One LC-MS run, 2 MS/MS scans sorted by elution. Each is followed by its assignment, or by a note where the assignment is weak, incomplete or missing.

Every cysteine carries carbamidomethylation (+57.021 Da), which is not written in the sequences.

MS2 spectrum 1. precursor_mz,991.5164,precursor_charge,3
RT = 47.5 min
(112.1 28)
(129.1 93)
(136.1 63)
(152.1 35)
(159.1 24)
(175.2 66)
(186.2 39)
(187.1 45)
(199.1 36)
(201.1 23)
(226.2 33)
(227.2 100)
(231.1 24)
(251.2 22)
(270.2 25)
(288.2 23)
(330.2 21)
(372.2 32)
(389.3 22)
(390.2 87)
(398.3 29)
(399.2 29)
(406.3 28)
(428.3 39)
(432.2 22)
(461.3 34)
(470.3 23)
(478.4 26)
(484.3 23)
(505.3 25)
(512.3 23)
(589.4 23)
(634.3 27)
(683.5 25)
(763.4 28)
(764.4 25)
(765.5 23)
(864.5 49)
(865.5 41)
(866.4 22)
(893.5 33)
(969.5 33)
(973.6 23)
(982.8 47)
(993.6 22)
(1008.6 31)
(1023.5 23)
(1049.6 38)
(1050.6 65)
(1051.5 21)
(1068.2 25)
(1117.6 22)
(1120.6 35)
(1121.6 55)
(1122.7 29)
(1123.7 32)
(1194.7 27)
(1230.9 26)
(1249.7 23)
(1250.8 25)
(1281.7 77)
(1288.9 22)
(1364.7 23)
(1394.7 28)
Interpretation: LGKVDILVNNAGGGGPKPFDMPMADFRR
Estimated probability: 0.75
Assigned peaks: 175.2 [y1], 398.3 [b4], 478.4 [y3], 512.3 [y8^2], 683.5 [b15^2], 1023.5 [y8], 1049.6 [b10-NH3], 1068.2 [y20^2], 1117.6 [y21^2], 1120.6 [b11-NH3 or y9-H2O], 1194.7 [b12], 1230.9 [y23^2], 1364.7 [y11-H2O]

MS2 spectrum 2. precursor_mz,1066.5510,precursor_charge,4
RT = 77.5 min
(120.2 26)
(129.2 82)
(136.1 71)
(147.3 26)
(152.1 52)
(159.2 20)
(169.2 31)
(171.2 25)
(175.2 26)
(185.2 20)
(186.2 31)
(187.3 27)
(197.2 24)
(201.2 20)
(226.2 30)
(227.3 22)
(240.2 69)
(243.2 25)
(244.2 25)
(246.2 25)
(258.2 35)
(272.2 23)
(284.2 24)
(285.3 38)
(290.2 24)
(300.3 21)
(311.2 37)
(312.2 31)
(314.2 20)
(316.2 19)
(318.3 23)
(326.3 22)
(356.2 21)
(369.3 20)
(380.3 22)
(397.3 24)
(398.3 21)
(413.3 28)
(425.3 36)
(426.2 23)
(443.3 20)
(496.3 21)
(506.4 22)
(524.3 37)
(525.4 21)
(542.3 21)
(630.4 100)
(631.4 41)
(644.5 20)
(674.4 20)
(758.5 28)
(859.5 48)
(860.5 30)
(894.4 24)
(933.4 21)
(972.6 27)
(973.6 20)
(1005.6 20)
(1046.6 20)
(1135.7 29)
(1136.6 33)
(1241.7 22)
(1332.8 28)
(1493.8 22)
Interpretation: EQANVALMFLTGRDNEVDKILGLEIGADDYITKPFNPR
Estimated probability: 0.90
Assigned peaks: 120.2 [imm. F], 136.1 [imm. Y], 175.2 [y1], 240.2 [b2-H2O], 258.2 [b2], 272.2 [y2], 311.2 [b3-H2O], 369.3 [y3-NH3], 425.3 [b4-H2O], 443.3 [b4], 524.3 [b5-H2O], 542.3 [b5], 630.4 [y5], 631.4 [y5 iso1], 758.5 [y6], 859.5 [y7], 860.5 [y7 iso1], 972.6 [y8], 973.6 [y8 iso1], 1135.7 [y9], 1136.6 [y30^3], 1241.7 [y33^3], 1493.8 [y13]

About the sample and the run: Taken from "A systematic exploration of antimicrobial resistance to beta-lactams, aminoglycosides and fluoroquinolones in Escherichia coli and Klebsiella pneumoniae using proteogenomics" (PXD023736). Sample: Escherichia coli. Sample details: material: cell pellet; medium: Mueller-Hinton II broth; time: overnight culture. The proteins underwent trypsin digestion. Data were collected with HCD fragmentation on Orbitrap Fusion Lumos. Low-resolution MS/MS; allow 0.5 m/z on fragment masses.